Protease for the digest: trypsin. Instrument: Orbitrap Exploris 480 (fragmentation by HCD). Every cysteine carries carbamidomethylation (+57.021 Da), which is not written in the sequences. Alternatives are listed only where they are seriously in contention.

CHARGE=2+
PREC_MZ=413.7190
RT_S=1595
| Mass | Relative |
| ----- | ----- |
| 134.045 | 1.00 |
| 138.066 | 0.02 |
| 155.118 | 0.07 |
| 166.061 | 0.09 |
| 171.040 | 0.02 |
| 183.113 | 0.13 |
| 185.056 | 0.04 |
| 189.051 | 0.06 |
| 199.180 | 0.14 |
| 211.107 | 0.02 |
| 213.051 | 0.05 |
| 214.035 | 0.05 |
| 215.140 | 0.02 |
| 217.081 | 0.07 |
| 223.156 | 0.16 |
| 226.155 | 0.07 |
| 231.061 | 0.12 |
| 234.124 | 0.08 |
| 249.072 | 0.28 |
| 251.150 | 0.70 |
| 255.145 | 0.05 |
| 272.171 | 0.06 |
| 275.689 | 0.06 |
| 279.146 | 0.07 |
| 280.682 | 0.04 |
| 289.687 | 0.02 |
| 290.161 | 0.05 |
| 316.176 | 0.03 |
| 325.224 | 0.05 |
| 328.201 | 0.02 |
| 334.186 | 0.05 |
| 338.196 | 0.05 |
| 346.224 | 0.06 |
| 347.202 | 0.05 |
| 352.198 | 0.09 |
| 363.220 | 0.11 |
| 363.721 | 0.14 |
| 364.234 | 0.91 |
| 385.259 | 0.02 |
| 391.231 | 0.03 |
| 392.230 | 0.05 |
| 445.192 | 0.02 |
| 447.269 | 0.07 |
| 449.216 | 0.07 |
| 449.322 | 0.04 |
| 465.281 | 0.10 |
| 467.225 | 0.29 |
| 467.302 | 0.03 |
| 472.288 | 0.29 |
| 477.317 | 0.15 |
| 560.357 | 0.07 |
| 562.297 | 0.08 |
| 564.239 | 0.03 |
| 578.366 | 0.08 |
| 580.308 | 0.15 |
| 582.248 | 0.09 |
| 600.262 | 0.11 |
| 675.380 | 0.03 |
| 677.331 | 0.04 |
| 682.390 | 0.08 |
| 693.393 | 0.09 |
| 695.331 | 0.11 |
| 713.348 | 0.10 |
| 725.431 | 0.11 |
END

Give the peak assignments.
134.05 y1, 199.18 a2, 215.14 LT internal, 217.08 TD internal, 223.16 IH-CO internal, 231.06 y2-H2O, 249.07 y2, 251.15 IH internal, 280.68 b5-H2O 2+, 289.69 b5 2+, 334.19 HLT-H2O internal, 338.20 b6-H2O 2+, 346.22 b3-H2O, 347.20 b6 2+, 352.20 HLT internal, 364.23 b3, 445.19 y4-H2O, 449.32 a4, 465.28 IHLT internal, 467.23 HLTD internal, 477.32 b4, 560.36 b5-H2O, 578.37 b5, 582.25 y5-H2O, 600.26 y5, 675.38 b6-H2O, 693.39 b6, 695.33 y6-H2O, 713.35 y6

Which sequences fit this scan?
IIHLTDD
Estimated probability: 99%
Competing matches: none

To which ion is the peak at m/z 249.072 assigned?
The identity of the m/z 249.072 peak is y2: the last 2 residues (DD), charge 1+.

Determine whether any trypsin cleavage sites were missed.
It has none.

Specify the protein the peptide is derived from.
Thioredoxin 1 (trxA, P0AA27, Escherichia coli), residues 5 to 11.

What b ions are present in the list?
b3, b4, b5 and b6.